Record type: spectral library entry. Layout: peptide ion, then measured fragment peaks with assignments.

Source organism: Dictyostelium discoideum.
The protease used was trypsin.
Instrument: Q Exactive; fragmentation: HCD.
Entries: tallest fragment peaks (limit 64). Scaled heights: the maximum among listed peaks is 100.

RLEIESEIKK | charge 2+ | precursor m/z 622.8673
Peak: 86.097 / 23 <immonium L/I>
Peak: 101.108 / 3 <immonium K>
Peak: 102.056 / 6 <immonium E>
Peak: 112.088 / 1 <immonium R-NH3>
Peak: 129.103 / 100 <y1-H2O>
Peak: 130.087 / 15 <y1-NH3>
Peak: 147.113 / 29 <y1>
Peak: 199.072 / 2 <internal ES-H2O>
Peak: 217.082 / 1 <internal ES>
Peak: 225.171 / 3
Peak: 242.186 / 6 <internal IK>
Peak: 243.135 / 2 <internal LE>
Peak: 257.198 / 5 <y2-H2O>
Peak: 258.183 / 2 <y2-NH3>
Peak: 260.198 / 6
Peak: 275.209 / 20 <y2>
Peak: 382.209 / 1 <b3-NH3>
Peak: 388.294 / 6 <y3>
Peak: 399.235 / 4 <b3>
Peak: 493.770 / 2
Peak: 512.322 / 3 <b4>
Peak: 558.819 / 9
Peak: 604.367 / 1 <y5>
Peak: 605.358 / 1
Peak: 613.860 / 6 <precursor-H2O^2+>
Peak: 614.358 / 9 <precursor-NH3^2+>
Peak: 641.364 / 7 <b5>
Peak: 710.386 / 3 <b6-H2O>
Peak: 711.374 / 1 <b6-NH3>
Peak: 728.398 / 6 <b6>
Peak: 812.415 / 1
Peak: 829.444 / 15 <a7>
Peak: 839.435 / 1 <b7-H2O>
Peak: 840.410 / 4 <b7-NH3>
Peak: 857.438 / 61 <b7>
Peak: 942.529 / 16 <a8>
Peak: 957.537 / 3
Peak: 970.523 / 31 <b8>
Peak: 985.532 / 7
Peak: 987.540 / 4
Peak: 1081.592 / 1 <b9-NH3>
Peak: 1098.620 / 17 <b9>
Peak: 1116.630 / 4
How sure: 99%